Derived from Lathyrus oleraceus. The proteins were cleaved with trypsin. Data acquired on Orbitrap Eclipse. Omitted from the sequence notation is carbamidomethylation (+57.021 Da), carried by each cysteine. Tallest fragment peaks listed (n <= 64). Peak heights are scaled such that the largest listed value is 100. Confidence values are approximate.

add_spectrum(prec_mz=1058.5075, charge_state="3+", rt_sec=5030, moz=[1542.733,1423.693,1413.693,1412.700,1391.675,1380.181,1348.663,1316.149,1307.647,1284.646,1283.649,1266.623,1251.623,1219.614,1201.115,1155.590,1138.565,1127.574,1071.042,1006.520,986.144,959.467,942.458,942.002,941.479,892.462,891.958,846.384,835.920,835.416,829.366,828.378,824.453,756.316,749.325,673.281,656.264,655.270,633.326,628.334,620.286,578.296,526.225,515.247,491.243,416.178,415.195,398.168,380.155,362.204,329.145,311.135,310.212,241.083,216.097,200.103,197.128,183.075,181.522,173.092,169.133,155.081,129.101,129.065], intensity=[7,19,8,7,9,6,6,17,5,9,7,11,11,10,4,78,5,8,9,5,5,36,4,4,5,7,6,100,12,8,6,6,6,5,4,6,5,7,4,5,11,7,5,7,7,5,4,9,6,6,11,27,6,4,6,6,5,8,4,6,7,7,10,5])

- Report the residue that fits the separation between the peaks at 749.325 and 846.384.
  Gap 97.059: proline (P), residue mass 97.053.

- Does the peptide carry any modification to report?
  Yes. Mods: oxidation on M8.

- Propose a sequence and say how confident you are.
  EAQSQETM[+15.9949]IEEVLKEEQPVLPEEENTK - 0.99

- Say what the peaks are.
  y7	846.384
y10	1155.590
y8	959.467
b3-H2O	311.135
y14(2+)+i	835.920
b3	329.145
y11-NH3	1266.623
y5	620.286
y1-H2O	129.101
y11+i	1284.646
b4-H2O	398.168
y12+i	1413.693
y14(2+)	835.416
b2-H2O	183.075
internal-PV-CO	169.133
y11	1283.649
y12	1412.700
y15(2+)+i	892.462
b6-H2O	655.270
internal-KEEQ	515.247
y4	491.243
y10(2+)	578.296
b6	673.281
y7-NH3	829.366
internal-QS	216.097
y3	362.204
a2	173.092
y15(2+)	891.958
internal-AQ	200.103
internal-PVL	310.212
y7-H2O	828.378
b5-H2O	526.225
y10-NH3	1138.565
internal-PV	197.128
b7-H2O	756.316
b4	416.178
y16(2+)	941.479
internal-AQSQ	415.195
y11-H2O(2+)	633.326
y6	749.325

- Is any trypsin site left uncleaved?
  1 missed: after K14.

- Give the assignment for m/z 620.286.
  It is y5 at m/z 620.286: the last 5 residues (EENTK), charge 1+.

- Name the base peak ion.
  m/z 846.384 represents y7, namely the last 7 residues (PEEENTK), charge 1+.

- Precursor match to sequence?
  The calculated m/z is 1058.5063, so the error is +1.2 ppm.